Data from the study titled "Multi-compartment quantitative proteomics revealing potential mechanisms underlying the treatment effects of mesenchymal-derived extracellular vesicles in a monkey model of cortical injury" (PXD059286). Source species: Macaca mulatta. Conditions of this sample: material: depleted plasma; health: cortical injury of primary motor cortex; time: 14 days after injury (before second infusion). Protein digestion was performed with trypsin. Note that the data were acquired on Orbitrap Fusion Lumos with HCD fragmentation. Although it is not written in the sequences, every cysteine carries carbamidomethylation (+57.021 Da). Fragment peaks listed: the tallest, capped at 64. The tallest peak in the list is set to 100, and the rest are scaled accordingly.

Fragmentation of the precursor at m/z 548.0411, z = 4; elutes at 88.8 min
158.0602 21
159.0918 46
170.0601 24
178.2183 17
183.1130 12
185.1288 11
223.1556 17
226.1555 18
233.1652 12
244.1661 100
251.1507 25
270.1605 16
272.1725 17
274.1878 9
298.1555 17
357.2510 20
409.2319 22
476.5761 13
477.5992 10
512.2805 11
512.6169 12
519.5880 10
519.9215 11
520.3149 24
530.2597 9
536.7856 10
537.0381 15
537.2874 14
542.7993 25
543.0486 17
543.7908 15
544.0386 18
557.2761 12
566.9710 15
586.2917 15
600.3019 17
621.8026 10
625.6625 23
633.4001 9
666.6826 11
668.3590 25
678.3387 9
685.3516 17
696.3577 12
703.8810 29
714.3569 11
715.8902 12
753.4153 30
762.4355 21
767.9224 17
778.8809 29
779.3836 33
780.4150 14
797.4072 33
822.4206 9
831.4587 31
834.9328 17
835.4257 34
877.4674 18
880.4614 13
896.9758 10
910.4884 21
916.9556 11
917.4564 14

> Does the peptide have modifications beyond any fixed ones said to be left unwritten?
No modifications to list.

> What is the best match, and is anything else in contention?
WKDSLEFRHIDELYLPK
Reliability: high

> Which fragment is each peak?
159.0918 is imm(W), 223.1556 is internal-HI-CO, 226.1555 is y2-H2O, 244.1661 is y2, 251.1507 is internal-HI, 298.1555 is b2-NH3, 357.2510 is y3, 476.5761 is b11+++, 477.5992 is y11+++, 519.5880 is b12+++, 519.9215 is b12+++ M+1, 520.3149 is y4, 543.7908 is parent-NH3++++, 544.0386 is parent-NH3++++ M+1, 557.2761 is b13+++, 600.3019 is b9++, 625.6625 is y15+++, 633.4001 is y5, 668.3590 is y16+++, 714.3569 is b11++, 715.8902 is y11++, 762.4355 is y6, 778.8809 is b12++, 779.3836 is b12++ M+1, 780.4150 is y12++, 835.4257 is b13++, 877.4674 is y7, 916.9556 is b14++, 917.4564 is b14++ M+1

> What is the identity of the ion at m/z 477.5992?
The peak at m/z 477.5992 belongs to y11+++, i.e. the last 11 residues (FRHIDELYLPK), charge 3+.